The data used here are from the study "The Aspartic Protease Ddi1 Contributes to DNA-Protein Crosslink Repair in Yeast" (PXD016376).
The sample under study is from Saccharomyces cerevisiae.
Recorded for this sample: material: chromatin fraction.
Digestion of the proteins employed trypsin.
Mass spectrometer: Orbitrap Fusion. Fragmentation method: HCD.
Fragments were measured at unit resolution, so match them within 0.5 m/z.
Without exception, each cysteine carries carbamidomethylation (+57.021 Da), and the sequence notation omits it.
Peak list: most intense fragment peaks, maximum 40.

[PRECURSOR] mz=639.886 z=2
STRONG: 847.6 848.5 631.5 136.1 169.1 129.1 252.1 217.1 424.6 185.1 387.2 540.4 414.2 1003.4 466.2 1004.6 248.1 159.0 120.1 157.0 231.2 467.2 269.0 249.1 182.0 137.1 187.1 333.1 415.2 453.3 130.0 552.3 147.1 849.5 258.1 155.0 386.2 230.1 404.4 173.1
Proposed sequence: QFGVPVVVAINK[+8.0142]
Match probability: 0.99
Modifications: a heavy SILAC label on K12
Calculated mass: 1277.7587 Da
Intensity explained: 27%
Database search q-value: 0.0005
Protein: C-1-tetrahydrofolate synthase, cytoplasmic (ADE3, P07245)
Order not shown by the fragments: Q1-F2, P5-V7, A9-I10
Fragment assignments: 847.6 y_8, 424.6 y_8^2, 1003.4 y_10, 248.1 a_2, 120.1 immonium F, 269.0 y_2, 333.1 b_3, 453.3 y_4, 552.3 y_5, 258.1 b_2-H2O, 155.0 y_1